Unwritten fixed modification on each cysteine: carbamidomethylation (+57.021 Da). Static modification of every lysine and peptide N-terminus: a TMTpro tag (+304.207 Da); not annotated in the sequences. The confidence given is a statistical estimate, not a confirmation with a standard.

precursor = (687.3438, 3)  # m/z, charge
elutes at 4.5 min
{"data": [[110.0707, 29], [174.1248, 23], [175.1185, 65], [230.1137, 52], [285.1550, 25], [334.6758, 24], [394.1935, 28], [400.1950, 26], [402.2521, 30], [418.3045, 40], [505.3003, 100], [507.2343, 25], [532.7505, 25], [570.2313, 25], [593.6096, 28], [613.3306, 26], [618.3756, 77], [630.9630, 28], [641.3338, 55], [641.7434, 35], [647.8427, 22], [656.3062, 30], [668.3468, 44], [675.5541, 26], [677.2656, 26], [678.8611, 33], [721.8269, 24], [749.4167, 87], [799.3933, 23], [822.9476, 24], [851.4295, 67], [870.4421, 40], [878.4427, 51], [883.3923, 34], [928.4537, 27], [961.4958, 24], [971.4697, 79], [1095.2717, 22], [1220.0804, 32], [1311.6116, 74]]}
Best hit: AELMPDQTAMHEVQR (prob. 0.99)
Mods: only the fixed ones
Molecular formula: C80[13C]7H143N23[15N]2O28S2
Theoretical neutral mass: 2059.0151 Da
Precursor error: -2.7 ppm
Backbone bonds with an ion: 7 of 14
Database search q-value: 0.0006
Protein match: DmX-like protein 2 (DMXL2, Q8TDJ6)
Residues: 332-346
Protein's organism: Homo sapiens
Neutral mass: 2059.010 Da
Cleavage: one end was not made by the enzyme
Fragment matches:
175.1185 → y1+
668.3468 → y5+
334.6758 → y5++
799.3933 → y6+
400.1950 → y6++
971.4697 → y8+
1311.6116 → y11+
656.3062 → y11++
721.8269 → y12++
618.3756 → b3+
749.4167 → b4+
961.4958 → b6+
230.1137 → internal-QT
110.0707 → immonium H

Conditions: The biological source of the sample is Homo sapiens. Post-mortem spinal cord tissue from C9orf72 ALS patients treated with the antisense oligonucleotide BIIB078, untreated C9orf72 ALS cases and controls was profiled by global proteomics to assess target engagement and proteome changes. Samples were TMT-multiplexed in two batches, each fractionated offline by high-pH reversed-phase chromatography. The sample: run type: fraction series; material: spinal cord tissue; extract: high-pH reversed-phase peptide fraction; fraction: 54. Protease for the digest: trypsin. Tandem mass spectra were obtained on Orbitrap Astral by means of HCD fragmentation.